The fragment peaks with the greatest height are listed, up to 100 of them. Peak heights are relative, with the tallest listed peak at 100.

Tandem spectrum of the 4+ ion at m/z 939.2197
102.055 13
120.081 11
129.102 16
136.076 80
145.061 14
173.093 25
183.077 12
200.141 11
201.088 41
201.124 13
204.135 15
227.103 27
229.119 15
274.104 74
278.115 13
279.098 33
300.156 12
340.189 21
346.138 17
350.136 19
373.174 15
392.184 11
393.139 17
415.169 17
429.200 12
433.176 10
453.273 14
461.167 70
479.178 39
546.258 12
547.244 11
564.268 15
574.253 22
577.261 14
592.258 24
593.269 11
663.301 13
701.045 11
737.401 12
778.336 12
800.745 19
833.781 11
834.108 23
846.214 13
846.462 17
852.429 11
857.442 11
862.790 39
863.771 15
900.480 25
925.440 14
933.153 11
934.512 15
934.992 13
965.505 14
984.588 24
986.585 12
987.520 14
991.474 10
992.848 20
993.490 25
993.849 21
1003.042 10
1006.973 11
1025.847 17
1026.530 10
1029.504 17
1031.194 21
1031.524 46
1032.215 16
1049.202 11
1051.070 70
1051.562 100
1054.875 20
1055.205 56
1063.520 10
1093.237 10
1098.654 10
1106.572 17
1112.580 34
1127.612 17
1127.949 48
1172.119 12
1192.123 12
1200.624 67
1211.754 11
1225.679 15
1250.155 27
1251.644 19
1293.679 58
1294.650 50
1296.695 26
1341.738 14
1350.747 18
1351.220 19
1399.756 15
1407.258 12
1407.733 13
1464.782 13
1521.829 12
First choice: EAYDLADYNLSVGNQPHSEVAALAIFLDRFTEGK
Certainty: firm, 99%
Elemental formula: C168H253N43O55; Precursor mass error: +4.7 ppm; Explained intensity: 56%; Measured neutral mass: 3752.850 Da
Peak identities:
y2 204.135
y6 737.401
y7 852.429
y8 965.505
y9 1112.580
y10 1225.679
y11 1296.695
y19^2 1051.070
y19^3 701.045
y21^2 1172.119
y22^2 1200.624
y22^3 800.745
y23^2 1250.155
y23^3 833.781
y24^2 1293.679
y24^3 862.790
y25^3 900.480
y26^2 1407.258
y27^3 992.848
y28^3 1031.194
y29^3 1054.875
b2 201.088
b4 479.178
b5 592.258
b6 663.301
b7 778.336
y1-H2O 129.102
y5-NH3 564.268
y20-NH3^2 1106.572
y22-NH3^2 1192.123
b2-H2O 183.077
b3-H2O 346.138
b4-H2O 461.167
b5-H2O 574.253
a1 102.055
a2 173.093
internal-LS 201.124
internal-DL 229.119
internal-YN 278.115
internal-YD 279.098
internal-DLA 300.156
internal-AYD 350.136
internal-YDL 392.184
F immonium 120.081
Y immonium 136.076
y23^3 isotope 834.108
y28^3 isotope 1031.524
y29^3 isotope 1055.205

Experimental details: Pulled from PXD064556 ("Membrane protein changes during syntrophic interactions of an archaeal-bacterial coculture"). Species in the dataset: Nitratidesulfovibrio vulgaris str. Hildenborough and Methanococcus maripaludis S2. Conditions of this sample: treatment: monoculture; material: whole cells; medium: CCMA medium, anaerobic, 37 °C; time: stationary phase. The proteins underwent trypsin digestion. Data were collected with HCD fragmentation on Orbitrap Exploris 480.